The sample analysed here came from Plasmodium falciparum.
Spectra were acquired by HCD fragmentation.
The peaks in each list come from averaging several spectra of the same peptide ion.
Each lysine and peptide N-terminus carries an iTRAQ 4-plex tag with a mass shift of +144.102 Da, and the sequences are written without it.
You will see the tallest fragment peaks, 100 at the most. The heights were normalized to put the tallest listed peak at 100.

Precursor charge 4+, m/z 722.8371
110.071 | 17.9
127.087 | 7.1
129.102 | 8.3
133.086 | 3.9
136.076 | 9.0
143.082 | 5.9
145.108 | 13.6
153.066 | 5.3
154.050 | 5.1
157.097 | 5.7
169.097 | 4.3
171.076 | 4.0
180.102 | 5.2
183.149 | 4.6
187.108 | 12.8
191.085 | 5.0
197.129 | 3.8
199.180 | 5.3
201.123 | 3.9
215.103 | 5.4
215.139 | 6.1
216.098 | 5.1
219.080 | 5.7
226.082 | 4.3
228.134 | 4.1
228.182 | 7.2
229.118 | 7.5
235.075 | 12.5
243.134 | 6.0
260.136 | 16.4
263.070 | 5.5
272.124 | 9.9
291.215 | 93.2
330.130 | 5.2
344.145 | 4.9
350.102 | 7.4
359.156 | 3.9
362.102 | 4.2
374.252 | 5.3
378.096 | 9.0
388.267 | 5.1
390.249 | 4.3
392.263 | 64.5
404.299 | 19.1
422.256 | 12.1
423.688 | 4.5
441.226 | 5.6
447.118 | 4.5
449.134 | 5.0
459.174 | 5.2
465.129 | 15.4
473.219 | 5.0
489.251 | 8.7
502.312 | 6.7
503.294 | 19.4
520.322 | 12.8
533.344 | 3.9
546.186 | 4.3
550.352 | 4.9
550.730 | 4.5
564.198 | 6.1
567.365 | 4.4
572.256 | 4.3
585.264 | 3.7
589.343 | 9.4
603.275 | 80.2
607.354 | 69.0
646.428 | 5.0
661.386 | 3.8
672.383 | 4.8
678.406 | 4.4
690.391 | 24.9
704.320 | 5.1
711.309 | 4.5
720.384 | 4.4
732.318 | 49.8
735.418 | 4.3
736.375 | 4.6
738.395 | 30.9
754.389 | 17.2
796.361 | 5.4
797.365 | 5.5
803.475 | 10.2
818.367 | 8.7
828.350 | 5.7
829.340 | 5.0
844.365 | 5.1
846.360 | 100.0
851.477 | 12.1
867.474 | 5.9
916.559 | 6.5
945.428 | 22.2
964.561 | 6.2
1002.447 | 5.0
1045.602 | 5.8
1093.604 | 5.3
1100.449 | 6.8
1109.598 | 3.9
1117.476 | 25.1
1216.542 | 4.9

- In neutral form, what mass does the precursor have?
  M = (m/z − 1.00728) × 4 = 2887.319 Da.

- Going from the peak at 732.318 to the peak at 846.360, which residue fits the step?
  Gap: 114.042 | Match: asparagine (N) | Residue mass: 114.043

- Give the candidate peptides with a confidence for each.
  DLDDENVGDVSM[Oxidation]DDVELIM[Oxidation]SQTK [0.99]

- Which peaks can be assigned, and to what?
  int(VG-CO) 129.102
whole tag 145.108
int(VG) 157.097
int(VS-H2O) 169.097
int(VS) 187.108
int(LD-CO) 201.123
int(DV) 215.103
int(EL-CO) 215.139
int(SQ) 216.098
int(LD) 229.118
int(SM[Oxidation]) 235.075
int(EL) 243.134
b1 260.136
int(M[Oxidation]D) 263.070
int(VGD) 272.124
y1 291.215
int(DDV) 330.130
int(LDD) 344.145
int(SM[Oxidation]D) 350.102
int(GDVS) 359.156
y2-H2O 374.252
int(M[Oxidation]DD) 378.096
y2 392.263
int(DDVE) 459.174
int(SM[Oxidation]DD) 465.129
y3-H2O 502.312
y3-NH3 503.294
y3 520.322
b4-H2O 585.264
y4-H2O 589.343
b4 603.275
y4 607.354
y5-CH4SO 690.391
a5 704.320
b5 732.318
y5-H2O 736.375
y5 754.389
y6-CH4SO 803.475
a6 818.367
b6-H2O 828.350
b6-NH3 829.340
b6 846.360
y6 867.474
y7-CH4SO 916.559
b7 945.428
b8 1002.447
y8-CH4SO 1045.602
b9-NH3 1100.449
y8 1109.598
b9 1117.476
b10 1216.542

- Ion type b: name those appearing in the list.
  b1, b4, b5, b6, b7, b8, b9 and b10.

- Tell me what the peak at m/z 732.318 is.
  The peak at m/z 732.318 is the ion b5, which here means the first 5 residues (DLDDE), charge 1+.

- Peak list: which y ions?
  y1, y2, y3, y4, y5, y6 and y8.